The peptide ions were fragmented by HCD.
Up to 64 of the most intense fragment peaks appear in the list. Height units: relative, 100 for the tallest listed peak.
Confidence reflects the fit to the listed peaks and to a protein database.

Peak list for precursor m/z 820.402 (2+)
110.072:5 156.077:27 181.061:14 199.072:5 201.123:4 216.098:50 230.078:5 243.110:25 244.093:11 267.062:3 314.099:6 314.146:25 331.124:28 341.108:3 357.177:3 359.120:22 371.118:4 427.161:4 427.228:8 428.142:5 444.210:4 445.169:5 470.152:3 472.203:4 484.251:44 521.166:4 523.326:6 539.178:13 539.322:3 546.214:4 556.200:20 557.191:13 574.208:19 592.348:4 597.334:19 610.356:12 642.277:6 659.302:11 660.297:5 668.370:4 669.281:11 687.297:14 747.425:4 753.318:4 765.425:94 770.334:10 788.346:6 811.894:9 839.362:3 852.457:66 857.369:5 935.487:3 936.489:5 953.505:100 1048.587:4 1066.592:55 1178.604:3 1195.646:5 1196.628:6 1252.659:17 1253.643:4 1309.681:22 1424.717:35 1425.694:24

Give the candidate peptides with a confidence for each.
SQDGGELTSPALGLASH (very strong, 99%)

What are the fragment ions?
[(110.072, "immonium H"), (156.077, "y1"), (199.072, "b2-NH3"), (216.098, "b2"), (230.078, "int. DGG"), (243.110, "y2"), (244.093, "int. QD"), (314.099, "b3-NH3"), (314.146, "y3"), (331.124, "b3"), (357.177, "int. GGEL"), (359.120, "int. DGGE"), (371.118, "b4-NH3"), (427.161, "b5-H2O"), (427.228, "y4"), (428.142, "b5-NH3"), (445.169, "b5"), (484.251, "y5"), (523.326, "int. PALGLA"), (546.214, "a6"), (556.200, "b6-H2O"), (557.191, "b6-NH3"), (574.208, "b6"), (597.334, "y6"), (659.302, "a7"), (668.370, "y7"), (669.281, "b7-H2O"), (687.297, "b7"), (747.425, "y8-H2O"), (765.425, "y8"), (770.334, "b8-H2O"), (788.346, "b8"), (811.894, "parent-NH3²⁺"), (852.457, "y9"), (857.369, "b9-H2O"), (935.487, "y10-H2O"), (953.505, "y10"), (1048.587, "y11-H2O"), (1066.592, "y11"), (1195.646, "y12"), (1252.659, "y13"), (1309.681, "y14"), (1424.717, "y15")]

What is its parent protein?
Homer protein homolog 3 (HOMER3, Q9NSC5), residues 120 to 136.

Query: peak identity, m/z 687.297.
It is b7 at m/z 687.297: the first 7 residues (SQDGGEL), charge 1+.